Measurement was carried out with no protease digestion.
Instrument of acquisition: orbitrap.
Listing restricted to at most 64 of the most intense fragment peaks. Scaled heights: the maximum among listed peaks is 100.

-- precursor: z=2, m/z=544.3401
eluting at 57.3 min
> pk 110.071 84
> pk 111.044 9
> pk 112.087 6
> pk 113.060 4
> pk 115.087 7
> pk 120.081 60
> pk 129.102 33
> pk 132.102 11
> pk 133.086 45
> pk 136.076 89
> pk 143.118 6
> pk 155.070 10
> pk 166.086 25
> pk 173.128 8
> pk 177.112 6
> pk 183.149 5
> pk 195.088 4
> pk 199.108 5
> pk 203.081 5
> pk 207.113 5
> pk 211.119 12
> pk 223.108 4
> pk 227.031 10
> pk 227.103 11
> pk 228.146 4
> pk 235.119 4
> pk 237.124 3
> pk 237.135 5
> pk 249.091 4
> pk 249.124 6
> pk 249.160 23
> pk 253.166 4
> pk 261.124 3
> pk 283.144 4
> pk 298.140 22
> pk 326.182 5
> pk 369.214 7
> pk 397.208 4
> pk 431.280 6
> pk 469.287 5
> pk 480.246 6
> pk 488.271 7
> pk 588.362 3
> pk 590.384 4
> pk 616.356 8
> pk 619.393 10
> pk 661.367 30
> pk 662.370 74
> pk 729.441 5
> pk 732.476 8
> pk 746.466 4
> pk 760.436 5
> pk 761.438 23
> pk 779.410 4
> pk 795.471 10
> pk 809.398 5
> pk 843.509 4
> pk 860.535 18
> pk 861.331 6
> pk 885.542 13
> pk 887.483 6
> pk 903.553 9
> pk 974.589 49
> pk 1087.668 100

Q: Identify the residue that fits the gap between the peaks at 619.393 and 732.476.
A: The separation is 113.083, consistent with leucine or isoleucine (L/I) at residue mass 113.084.

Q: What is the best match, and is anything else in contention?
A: ARQLFLRAL - near certain

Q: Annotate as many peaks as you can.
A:
- 132.102: y1
- 619.393: y5
- 732.476: y6
- 860.535: y7
- 228.146: b2
- 469.287: b4
- 616.356: b5
- 729.441: b6
- 885.542: b7
- 843.509: y7-NH3
- 211.119: b2-NH3
- 588.362: a5
- 1087.668: p
- 112.087: Imm-R-NH3
- 120.081: Imm-F

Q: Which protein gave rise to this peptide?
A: U3 small nucleolar RNA-associated protein 6 homolog (UTP6, Q9NYH9), residues 161 to 169.

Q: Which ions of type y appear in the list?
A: y1, y5, y6 and y7.